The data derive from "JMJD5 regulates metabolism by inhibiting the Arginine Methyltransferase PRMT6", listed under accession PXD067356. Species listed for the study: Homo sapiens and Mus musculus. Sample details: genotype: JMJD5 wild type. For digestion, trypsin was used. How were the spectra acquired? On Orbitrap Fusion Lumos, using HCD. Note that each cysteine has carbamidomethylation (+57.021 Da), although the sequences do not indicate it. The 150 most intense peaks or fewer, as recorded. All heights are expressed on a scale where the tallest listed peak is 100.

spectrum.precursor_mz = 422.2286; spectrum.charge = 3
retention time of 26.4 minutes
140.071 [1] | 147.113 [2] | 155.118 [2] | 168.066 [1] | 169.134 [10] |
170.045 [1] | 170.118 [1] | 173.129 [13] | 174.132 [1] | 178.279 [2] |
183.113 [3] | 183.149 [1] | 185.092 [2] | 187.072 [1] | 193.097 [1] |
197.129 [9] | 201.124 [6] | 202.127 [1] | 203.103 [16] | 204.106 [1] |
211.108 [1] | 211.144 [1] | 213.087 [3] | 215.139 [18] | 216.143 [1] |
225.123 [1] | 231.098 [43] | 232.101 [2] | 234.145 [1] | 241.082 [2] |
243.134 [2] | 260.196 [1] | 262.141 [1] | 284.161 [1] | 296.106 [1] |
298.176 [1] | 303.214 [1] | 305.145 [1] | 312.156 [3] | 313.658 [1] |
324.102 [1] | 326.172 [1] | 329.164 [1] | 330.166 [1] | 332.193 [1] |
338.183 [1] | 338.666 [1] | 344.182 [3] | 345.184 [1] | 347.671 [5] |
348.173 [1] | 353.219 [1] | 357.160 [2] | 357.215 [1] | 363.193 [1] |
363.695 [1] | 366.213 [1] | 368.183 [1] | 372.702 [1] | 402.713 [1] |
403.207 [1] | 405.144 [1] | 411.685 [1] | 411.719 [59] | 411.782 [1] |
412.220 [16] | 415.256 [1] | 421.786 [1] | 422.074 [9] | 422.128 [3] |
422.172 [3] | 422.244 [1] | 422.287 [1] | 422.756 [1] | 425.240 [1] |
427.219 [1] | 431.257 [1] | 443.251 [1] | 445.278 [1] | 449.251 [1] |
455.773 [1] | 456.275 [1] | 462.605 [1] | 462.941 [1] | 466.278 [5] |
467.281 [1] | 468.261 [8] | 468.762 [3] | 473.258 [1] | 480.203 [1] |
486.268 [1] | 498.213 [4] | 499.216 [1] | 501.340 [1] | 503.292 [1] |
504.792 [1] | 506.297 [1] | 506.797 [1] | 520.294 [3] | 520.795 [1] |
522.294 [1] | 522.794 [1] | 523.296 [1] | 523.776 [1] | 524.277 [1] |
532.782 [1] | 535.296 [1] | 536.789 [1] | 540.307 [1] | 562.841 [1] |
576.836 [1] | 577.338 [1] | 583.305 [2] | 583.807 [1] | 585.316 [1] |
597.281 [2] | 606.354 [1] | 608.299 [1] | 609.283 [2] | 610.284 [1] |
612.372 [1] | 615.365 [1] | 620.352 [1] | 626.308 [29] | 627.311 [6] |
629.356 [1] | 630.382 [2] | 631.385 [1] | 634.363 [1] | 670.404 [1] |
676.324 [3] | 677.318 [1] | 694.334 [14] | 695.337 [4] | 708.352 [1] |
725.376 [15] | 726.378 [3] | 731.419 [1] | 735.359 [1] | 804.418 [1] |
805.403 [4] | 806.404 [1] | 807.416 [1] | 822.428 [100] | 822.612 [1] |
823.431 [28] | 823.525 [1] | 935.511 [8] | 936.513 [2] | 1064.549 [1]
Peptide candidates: {"VTEIPVCYRK": "almost certain, 99%"}
Mods: only the fixed ones
Monoisotopic mass: 1263.6645 Da
Error: -0.5 ppm
Matched intensity: 82%
Neutral mass: 1263.664 Da
Order not fixed by the main ion series: none
Ion assignments:
- 147.113: y1
- 303.214: y2
- 466.278: y3
- 626.308: y4
- 313.658: y4(2+)
- 725.376: y5
- 363.193: y5(2+)
- 822.428: y6
- 411.719: y6(2+)
- 935.511: y7
- 468.261: y7(2+)
- 1064.549: y8
- 532.782: y8(2+)
- 583.305: y9(2+)
- 201.124: b2
- 330.166: b3
- 443.251: b4
- 540.307: b5
- 449.251: y3-NH3
- 608.299: y4-H2O
- 609.283: y4-NH3
- 305.145: y4-NH3(2+)
- 708.352: y5-NH3
- 805.403: y6-NH3
- 403.207: y6-NH3(2+)
- 523.776: y8-H2O(2+)
- 183.113: b2-H2O
- 312.156: b3-H2O
- 425.240: b4-H2O
- 522.294: b5-H2O
- 173.129: a2
- 415.256: a4
- 169.134: int. PV-CO
- 183.149: int. IP-CO
- 197.129: int. PV
- 203.103: int. TE-CO
- 211.144: int. IP
- 213.087: int. TE-H2O
- 215.139: int. EI-CO
- 225.123: int. EI-H2O
- 231.098: int. TE
- 243.134: int. EI
- 296.106: int. CY-CO
- 324.102: int. CY
- 326.172: int. TEI-H2O
- 344.182: int. TEI
- 357.160: int. PVC
- 480.203: int. CYR
- 676.324: int. PVCYR
- 174.132: a2 M+1
- 202.127: b2 M+1
- 204.106: int. TE-CO M+1
- 216.143: int. EI-CO M+1
- 232.101: int. TE M+1
- 345.184: int. TEI M+1
- 363.695: y5(2+) M+1
- 412.220: y6(2+) M+1
- 467.281: y3 M+1
- 468.762: y7(2+) M+1
- 524.277: y8-H2O(2+) M+1
- 583.807: y9(2+) M+1
- 610.284: y4-NH3 M+1
- 627.311: y4 M+1
- 726.378: y5 M+1
- 806.404: y6-NH3 M+1
- 823.431: y6 M+1
- 936.513: y7 M+1